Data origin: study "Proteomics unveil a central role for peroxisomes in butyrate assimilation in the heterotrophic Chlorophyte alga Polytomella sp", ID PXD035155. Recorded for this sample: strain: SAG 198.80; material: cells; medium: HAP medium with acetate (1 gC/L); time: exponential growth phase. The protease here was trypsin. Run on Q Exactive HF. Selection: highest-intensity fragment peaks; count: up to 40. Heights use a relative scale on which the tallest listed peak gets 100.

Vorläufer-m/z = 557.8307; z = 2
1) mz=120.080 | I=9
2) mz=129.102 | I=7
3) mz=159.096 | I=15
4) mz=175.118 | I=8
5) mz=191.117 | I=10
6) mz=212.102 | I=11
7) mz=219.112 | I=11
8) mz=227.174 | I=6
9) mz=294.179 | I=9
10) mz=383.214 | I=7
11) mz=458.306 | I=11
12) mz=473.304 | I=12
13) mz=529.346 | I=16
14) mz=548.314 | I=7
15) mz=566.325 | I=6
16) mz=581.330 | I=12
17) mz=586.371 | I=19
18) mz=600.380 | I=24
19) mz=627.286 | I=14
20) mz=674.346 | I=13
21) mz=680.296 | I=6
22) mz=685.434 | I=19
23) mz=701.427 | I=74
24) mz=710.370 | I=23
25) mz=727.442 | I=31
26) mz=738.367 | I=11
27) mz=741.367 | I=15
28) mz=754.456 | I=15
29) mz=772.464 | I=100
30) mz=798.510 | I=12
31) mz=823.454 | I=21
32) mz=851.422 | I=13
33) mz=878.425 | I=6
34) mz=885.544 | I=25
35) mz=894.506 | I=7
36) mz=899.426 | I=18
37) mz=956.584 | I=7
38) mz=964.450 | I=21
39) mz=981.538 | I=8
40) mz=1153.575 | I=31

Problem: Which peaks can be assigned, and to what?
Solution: y1 at 175.118, b3-H2O at 212.102, y4 at 458.306, y5 at 529.346, y6 at 600.380, y7 at 701.427, y8-H2O at 754.456, y8 at 772.464, y9 at 885.544, y10 at 956.584

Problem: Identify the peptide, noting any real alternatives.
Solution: ASALATAAAVIR, very strong

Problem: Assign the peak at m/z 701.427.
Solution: The peak at m/z 701.427 comes from y7, that is, the last 7 residues (TAAAVIR), charge 1+.

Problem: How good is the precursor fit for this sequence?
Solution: With a calculated m/z of 557.8326, the error comes to -3.4 ppm.

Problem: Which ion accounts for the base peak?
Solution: Identity of m/z 772.464: y8 - the last 8 residues (ATAAAVIR), charge 1+.

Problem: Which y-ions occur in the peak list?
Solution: y1, y4, y5, y6, y7, y8, y9 and y10.